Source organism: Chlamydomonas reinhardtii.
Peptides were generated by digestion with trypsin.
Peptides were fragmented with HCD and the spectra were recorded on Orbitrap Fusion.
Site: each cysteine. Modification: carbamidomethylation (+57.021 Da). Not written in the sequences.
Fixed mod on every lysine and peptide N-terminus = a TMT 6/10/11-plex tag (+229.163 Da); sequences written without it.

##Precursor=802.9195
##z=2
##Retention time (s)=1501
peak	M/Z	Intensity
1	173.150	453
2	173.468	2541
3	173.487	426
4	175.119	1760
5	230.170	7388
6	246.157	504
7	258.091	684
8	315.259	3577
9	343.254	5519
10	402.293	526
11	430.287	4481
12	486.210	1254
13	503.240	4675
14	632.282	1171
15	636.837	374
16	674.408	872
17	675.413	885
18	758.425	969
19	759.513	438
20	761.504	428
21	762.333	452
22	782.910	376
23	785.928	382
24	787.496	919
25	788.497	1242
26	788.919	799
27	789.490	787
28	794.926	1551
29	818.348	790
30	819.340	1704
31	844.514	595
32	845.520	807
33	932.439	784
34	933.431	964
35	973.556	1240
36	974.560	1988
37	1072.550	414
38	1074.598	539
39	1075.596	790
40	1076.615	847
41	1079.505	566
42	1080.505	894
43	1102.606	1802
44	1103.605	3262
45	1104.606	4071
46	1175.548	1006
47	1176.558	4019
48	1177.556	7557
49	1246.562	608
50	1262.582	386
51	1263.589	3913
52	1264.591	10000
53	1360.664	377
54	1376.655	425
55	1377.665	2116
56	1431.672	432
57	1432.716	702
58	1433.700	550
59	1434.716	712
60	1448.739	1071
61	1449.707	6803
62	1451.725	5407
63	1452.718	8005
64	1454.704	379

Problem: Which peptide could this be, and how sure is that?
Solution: ISPFLGEEPCAR
Conf.: confident, 99%

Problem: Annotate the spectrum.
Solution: 175.119 y1, 246.157 y2, 503.240 y4, 632.282 y5, 818.348 y7, 1175.548 y10, 1262.582 y11, 343.254 b1, 430.287 b2, 674.408 b4, 787.496 b5, 844.514 b6, 973.556 b7, 1102.606 b8, 486.210 y4-NH3, 315.259 a1, 402.293 a2, 1074.598 a8, 230.170 cleaved tag